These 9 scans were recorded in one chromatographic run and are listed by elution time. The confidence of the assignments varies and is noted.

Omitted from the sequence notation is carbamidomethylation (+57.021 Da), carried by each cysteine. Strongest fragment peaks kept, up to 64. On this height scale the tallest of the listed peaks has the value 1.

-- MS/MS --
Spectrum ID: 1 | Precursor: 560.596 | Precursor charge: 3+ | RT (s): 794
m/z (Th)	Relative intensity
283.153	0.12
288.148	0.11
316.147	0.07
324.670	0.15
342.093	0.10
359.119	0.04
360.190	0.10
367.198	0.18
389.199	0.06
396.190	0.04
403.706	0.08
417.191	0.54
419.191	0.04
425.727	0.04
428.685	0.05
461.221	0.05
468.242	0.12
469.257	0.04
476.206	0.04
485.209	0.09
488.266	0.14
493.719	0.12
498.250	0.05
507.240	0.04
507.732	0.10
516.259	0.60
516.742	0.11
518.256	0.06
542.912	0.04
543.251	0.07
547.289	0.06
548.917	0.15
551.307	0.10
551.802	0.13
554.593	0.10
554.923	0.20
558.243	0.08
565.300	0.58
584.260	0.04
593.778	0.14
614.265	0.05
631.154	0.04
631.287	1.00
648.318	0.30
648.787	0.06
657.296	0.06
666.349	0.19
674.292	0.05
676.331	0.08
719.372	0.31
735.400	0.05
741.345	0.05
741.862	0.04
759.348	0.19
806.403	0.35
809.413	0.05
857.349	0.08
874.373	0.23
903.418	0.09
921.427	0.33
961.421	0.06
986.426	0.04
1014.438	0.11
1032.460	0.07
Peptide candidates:
1. RMEVDQDSAT(-18.01)PTYGK - 40%
2. RMEVDQDS(-18.01)ATPTYGK - 30%
The peaks do not settle the modification site.
Peaks accounted for for the first candidate: 283.153 is y5++, 288.148 is b2+, 316.147 is b5++, 324.670 is y6++, 359.119 is internal DQD, 360.190 is y7++, 367.198 is y3+, 389.199 is a3+, 403.706 is y8++, 417.191 is b3+, 419.191 is internal PTYG, 428.685 is b7-H2O++, 461.221 is y9++, 468.242 is y4+, 488.266 is a4+, 498.250 is b4-H2O+, 516.259 is b4+, 547.289 is y5-H2O+, 554.593 is parent-H2O+++, 554.923 is parent-NH3+++, 558.243 is b10++, 565.300 is y5+, 614.265 is b5-NH3+, 631.287 is b5+, 648.787 is b12-NH3++, 657.296 is b12++, 719.372 is y7+, 759.348 is b6+, 806.403 is y8+, 857.349 is b7-NH3+, 874.373 is b7+, 903.418 is y9-H2O+, 921.427 is y9+, 1014.438 is b9-H2O+

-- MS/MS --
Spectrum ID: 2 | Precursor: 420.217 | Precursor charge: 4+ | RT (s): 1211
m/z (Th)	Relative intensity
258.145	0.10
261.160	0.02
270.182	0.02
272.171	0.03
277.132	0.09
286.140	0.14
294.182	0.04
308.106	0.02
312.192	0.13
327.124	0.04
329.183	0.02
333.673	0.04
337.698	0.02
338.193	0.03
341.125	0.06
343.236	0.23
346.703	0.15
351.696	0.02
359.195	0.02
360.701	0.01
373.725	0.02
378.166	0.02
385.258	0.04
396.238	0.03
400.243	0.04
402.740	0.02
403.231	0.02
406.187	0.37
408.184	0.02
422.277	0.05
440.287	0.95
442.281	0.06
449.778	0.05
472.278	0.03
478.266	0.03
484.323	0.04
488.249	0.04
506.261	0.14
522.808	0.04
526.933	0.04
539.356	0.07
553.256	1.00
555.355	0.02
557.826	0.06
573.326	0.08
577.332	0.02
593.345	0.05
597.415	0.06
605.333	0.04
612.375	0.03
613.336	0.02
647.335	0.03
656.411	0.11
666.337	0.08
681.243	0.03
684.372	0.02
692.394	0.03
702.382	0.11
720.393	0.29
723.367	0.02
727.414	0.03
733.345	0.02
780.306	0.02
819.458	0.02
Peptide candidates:
1. VGEEVEVVGLRPTQK and a calcium ion in place of two protons (+37.947 Da), position not fixed by the fragments - 40%
Peaks accounted for: 258.145 is a3+, 286.140 is b3+, 359.195 is y3-NH3+, 400.243 is y7++, 449.778 is y8++, 526.933 is y14+++, 681.243 is b6+, 780.306 is b7+

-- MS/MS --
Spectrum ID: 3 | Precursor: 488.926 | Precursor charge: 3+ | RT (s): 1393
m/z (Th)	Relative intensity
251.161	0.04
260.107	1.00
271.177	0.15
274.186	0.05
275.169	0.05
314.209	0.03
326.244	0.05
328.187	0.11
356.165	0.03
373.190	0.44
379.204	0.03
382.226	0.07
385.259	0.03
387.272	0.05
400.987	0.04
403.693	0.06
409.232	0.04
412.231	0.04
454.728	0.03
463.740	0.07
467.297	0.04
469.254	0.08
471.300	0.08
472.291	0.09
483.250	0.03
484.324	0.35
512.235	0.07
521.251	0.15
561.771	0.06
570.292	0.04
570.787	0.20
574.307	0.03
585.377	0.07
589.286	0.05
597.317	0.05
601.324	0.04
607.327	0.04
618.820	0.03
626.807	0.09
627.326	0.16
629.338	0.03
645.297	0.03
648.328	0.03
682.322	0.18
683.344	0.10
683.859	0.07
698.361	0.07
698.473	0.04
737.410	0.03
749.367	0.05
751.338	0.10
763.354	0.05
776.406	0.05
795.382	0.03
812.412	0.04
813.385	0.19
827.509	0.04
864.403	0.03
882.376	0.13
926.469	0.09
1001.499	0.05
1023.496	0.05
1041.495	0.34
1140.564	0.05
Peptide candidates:
1. VLGGHGDDMVPLVR - 99%
Peaks accounted for: 274.186 is y2+, 387.272 is y3+, 463.740 is y8-H2O++, 467.297 is y4-NH3+, 483.250 is parent-NH3+++, 484.324 is y4+, 589.286 is y11-H2O++, 626.807 is y12++, 683.344 is y13++, 751.338 is b8+, 882.376 is b9+, 926.469 is y8-H2O+, 1001.499 is y9+

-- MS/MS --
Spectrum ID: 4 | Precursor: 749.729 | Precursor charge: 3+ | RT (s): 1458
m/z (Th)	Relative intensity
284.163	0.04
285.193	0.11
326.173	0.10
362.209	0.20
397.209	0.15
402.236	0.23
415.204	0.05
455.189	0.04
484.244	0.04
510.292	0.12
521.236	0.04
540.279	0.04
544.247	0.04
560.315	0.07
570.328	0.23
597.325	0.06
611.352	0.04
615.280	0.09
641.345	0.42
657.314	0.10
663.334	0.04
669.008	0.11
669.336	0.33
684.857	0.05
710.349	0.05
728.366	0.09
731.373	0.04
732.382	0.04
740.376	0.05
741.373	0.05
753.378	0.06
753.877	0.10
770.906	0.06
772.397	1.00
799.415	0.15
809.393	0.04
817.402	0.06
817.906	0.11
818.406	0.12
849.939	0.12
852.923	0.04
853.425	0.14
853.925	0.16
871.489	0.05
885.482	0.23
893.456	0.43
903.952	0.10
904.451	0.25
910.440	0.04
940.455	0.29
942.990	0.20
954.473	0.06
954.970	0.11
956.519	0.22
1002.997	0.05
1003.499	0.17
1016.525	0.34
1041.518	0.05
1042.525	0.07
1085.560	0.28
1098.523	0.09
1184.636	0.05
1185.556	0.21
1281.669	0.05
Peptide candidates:
1. TLFVSTGPSRDDVSTLPAPGTK selected as M+1 - 90%
Peaks accounted for: 362.209 is b3+, 402.236 is y4+, 570.328 is y6+, 770.906 is y15++, 799.415 is y16++, 849.939 is y17++, 871.489 is y9+, 893.456 is y18++, 942.990 is y19++, 1016.525 is y20++

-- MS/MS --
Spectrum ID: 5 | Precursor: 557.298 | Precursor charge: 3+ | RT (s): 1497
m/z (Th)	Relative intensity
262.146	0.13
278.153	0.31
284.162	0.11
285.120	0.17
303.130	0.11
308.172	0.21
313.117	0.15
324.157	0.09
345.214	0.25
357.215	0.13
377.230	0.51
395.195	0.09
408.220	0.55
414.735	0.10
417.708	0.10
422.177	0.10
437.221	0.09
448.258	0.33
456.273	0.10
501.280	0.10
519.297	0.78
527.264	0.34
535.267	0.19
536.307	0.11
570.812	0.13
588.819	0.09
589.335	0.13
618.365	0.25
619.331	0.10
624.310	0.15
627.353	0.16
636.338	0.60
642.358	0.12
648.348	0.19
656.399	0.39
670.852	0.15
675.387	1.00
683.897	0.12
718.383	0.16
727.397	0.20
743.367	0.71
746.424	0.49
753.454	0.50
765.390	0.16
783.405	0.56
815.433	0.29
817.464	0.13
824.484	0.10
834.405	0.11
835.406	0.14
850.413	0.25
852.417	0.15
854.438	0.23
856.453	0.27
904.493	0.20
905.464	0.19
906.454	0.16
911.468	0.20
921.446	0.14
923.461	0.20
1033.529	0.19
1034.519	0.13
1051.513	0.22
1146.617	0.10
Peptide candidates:
1. TNLGHLESAAGVAGIMK selected as M+1 - 99%
Peaks accounted for: 278.153 is y2+, 308.172 is internal LGH, 417.708 is b8-H2O++, 448.258 is y4+, 519.297 is y5+, 618.365 is y6+, 670.852 is y14++, 675.387 is y7+, 718.383 is y15-H2O++, 727.397 is y15++, 746.424 is y8+, 765.390 is b7+, 817.464 is y9+, 834.405 is b8-H2O+, 835.406 is b8-NH3+, 852.417 is b8+, 904.493 is y10+, 923.461 is b9+, 1033.529 is y11+, 1051.513 is b11+, 1146.617 is y12+

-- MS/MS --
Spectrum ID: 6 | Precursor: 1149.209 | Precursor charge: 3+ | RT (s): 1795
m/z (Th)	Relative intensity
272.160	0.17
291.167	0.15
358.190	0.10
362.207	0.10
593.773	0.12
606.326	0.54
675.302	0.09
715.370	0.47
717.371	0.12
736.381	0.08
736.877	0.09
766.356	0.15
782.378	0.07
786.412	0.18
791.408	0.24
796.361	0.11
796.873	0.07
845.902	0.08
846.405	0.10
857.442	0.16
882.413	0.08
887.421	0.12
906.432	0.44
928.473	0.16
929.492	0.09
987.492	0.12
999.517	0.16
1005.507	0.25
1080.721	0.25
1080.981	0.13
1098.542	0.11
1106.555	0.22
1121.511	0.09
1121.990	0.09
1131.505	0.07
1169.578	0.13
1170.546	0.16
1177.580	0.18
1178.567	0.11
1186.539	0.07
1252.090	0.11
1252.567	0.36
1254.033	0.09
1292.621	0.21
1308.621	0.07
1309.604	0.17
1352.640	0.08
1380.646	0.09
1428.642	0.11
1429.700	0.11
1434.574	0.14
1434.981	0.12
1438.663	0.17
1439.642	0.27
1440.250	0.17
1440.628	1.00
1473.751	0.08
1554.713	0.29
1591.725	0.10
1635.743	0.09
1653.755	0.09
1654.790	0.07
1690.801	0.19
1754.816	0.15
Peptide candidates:
1. LEPVTDRDTAASGDYVTVDFDATVDGQPFAGSK selected as M+1 - 99%
Peaks accounted for: 272.160 is internal ATV, 291.167 is y3+, 362.207 is y4+, 606.326 is y6+, 791.408 is y8+, 796.361 is b15++, 845.902 is b16++, 846.405 is b16++ isotope, 887.421 is b17-H2O++, 906.432 is y9+, 987.492 is y10-H2O+, 1005.507 is y10+, 1098.542 is b10+, 1106.555 is y11+, 1169.578 is b11+, 1177.580 is y12+, 1292.621 is y13+, 1428.642 is b14+, 1554.713 is y15+, 1591.725 is b15+, 1635.743 is y16-H2O+, 1653.755 is y16+, 1690.801 is b16+, 1754.816 is y17+

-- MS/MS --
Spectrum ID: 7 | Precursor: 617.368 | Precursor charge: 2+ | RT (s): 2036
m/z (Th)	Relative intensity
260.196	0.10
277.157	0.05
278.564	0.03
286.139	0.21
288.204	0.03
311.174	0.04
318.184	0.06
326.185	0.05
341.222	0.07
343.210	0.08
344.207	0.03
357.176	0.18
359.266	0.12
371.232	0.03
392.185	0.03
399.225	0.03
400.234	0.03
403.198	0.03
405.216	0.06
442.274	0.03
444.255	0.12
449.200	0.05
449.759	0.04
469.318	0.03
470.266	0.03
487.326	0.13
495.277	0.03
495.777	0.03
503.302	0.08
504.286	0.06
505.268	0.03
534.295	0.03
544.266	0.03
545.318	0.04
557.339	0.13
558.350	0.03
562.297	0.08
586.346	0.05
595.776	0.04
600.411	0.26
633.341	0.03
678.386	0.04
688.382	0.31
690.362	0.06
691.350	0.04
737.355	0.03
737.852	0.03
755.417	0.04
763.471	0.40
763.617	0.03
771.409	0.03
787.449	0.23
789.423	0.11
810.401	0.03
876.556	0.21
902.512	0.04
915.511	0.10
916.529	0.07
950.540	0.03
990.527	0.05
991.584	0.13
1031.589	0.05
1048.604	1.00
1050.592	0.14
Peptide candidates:
1. ALGDLYLQVLK selected as M+1 - 99%
Peaks accounted for: 260.196 is y2+, 277.157 is internal LY, 286.139 is internal LGD, 357.176 is b4+, 359.266 is y3+, 392.185 is internal DLY, 399.225 is internal LGDL, 405.216 is internal YLQ, 449.200 is internal GDLY, 469.318 is y4-H2O+, 470.266 is b5+, 487.326 is y4+, 504.286 is internal YLQV, 505.268 is internal DLYL, 600.411 is y5+, 763.471 is y6+, 876.556 is y7+, 991.584 is y8+, 1031.589 is y9-NH3+, 1048.604 is y9+

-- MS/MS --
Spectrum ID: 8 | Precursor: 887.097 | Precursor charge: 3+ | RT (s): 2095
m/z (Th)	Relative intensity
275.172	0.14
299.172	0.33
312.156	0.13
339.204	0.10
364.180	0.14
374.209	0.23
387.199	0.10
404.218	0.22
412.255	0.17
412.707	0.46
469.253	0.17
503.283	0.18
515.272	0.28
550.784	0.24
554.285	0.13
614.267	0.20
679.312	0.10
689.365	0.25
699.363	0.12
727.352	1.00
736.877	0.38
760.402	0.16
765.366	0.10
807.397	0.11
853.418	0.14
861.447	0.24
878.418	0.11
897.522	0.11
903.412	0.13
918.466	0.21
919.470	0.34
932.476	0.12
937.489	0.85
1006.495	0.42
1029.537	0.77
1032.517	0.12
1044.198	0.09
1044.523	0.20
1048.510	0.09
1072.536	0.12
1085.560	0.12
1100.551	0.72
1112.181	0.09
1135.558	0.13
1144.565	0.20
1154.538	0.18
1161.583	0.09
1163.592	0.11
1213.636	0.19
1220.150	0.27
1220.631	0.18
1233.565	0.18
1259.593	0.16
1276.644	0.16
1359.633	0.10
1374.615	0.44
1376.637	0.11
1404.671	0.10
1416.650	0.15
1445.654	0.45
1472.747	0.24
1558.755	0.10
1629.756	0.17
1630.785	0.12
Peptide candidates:
1. HAQNYLPLYIADDDPATAWVEGAK selected as M+1 - 99%
Peaks accounted for: 275.172 is y3+, 364.180 is b6++, 374.209 is internal YLP, 404.218 is y4+, 412.707 is b7++, 469.253 is b8++, 503.283 is y5+, 515.272 is y10++, 550.784 is b9++, 614.267 is b5+, 689.365 is y6+, 699.363 is a6+, 727.352 is b6+, 760.402 is y7+, 861.447 is y8+, 932.476 is y9+, 937.489 is b8+, 1029.537 is y10+, 1100.551 is b9+, 1144.565 is y11+, 1213.636 is b10+, 1259.593 is y12+, 1374.615 is y13+, 1445.654 is y14+, 1629.756 is b14+

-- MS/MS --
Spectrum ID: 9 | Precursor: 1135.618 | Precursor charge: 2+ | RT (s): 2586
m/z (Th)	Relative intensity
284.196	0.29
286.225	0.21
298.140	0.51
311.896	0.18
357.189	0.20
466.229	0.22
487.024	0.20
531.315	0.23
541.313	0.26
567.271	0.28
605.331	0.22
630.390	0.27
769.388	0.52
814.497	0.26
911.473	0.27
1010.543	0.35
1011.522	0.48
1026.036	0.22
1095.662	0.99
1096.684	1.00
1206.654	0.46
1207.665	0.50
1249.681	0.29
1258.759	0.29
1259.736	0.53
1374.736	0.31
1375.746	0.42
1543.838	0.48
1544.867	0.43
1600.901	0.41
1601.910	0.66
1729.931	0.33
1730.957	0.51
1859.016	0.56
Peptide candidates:
1. ALVQGAEGGDLYPLALAVLAAEK selected as M+1 - 55%
2. ALVQ(+0.98)GAEGGDLYPLALAVLAAEK - 35%
The extra dalton could be deamidation or an isotope peak.
Peaks accounted for for the first candidate: 284.196 is b3+, 531.315 is y5+, 630.390 is y6+, 814.497 is y8+, 1011.522 is b11+, 1095.662 is y11+, 1258.759 is y12+, 1600.901 is y16+, 1601.910 is y16+ isotope, 1729.931 is y17+

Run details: Sample from Myxococcus xanthus DK 1622. Protease used: trypsin. The instrument in this experiment was Orbitrap Exploris 480; ions were fragmented by HCD.